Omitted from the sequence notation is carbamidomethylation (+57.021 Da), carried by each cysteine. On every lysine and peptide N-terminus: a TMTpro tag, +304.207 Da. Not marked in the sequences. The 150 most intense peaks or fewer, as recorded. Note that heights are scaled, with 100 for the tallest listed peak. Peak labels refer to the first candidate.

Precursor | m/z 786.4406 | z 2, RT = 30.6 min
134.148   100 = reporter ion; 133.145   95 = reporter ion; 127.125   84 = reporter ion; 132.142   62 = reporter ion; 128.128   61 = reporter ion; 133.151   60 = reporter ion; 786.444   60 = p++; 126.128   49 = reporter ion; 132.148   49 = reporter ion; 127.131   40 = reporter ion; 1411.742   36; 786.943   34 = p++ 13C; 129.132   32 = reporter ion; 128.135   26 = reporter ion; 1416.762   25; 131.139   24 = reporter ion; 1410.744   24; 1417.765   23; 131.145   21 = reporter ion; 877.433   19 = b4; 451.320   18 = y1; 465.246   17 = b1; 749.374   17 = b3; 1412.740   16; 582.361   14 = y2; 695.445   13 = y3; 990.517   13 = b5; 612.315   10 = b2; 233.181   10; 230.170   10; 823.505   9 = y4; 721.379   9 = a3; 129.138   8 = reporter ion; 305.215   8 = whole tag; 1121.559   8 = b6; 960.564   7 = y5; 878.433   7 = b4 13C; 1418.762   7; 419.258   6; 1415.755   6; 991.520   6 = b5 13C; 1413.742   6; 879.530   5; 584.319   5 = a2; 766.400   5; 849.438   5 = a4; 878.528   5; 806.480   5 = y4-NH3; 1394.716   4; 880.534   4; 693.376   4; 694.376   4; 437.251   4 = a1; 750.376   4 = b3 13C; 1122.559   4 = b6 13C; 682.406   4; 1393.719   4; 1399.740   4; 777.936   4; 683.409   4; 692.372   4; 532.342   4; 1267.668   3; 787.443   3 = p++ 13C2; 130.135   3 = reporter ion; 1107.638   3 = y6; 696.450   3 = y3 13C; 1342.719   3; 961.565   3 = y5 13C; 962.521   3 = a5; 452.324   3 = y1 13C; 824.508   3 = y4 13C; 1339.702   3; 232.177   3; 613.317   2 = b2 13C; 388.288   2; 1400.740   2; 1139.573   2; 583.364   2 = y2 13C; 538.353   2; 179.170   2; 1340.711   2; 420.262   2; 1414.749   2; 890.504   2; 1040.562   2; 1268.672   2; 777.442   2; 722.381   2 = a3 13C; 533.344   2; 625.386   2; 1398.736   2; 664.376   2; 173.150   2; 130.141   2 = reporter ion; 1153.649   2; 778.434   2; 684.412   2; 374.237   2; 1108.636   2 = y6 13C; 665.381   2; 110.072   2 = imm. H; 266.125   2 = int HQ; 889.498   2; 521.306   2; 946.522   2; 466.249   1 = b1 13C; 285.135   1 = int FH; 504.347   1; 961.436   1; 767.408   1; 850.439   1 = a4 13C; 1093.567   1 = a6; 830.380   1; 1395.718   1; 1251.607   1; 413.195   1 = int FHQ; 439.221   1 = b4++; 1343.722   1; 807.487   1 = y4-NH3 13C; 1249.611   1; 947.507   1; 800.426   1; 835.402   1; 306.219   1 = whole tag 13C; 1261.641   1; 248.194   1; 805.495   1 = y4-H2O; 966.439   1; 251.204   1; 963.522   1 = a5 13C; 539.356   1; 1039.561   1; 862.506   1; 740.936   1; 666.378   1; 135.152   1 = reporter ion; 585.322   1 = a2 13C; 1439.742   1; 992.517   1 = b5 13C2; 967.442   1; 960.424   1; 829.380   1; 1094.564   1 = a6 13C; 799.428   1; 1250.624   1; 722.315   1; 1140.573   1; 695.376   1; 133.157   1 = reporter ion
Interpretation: CFHQLMK
Confidence: confident, 99%
Mods: only the fixed ones | Chemical formula: C58[13C]14H116N14[15N]4O16S2 | Calculated monoisotopic mass: 1570.8609 Da | Precursor error: +3.6 ppm | Neutral mass: 1570.867 Da

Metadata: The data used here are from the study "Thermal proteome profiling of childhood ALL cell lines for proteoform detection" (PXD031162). The material is from Homo sapiens. Thermal proteome profiling of 20 childhood B cell precursor acute lymphoblastic leukemia cell lines was used to detect functional proteoform groups from peptide melting curves and to link proteoform thermal stability to drug sensitivity. Each TMTpro 16-plex set combines eight heating temperatures (41–63 °C) of two cell lines and was deeply fractionated by HiRIEF before LC-MS/MS. Sample conditions: material: cells; health: childhood B cell precursor acute lymphoblastic leukemia; extract: soluble protein after heat treatment; fraction: 57. The peptides result from digestion with trypsin. Spectra were recorded on Q Exactive HF using HCD fragmentation.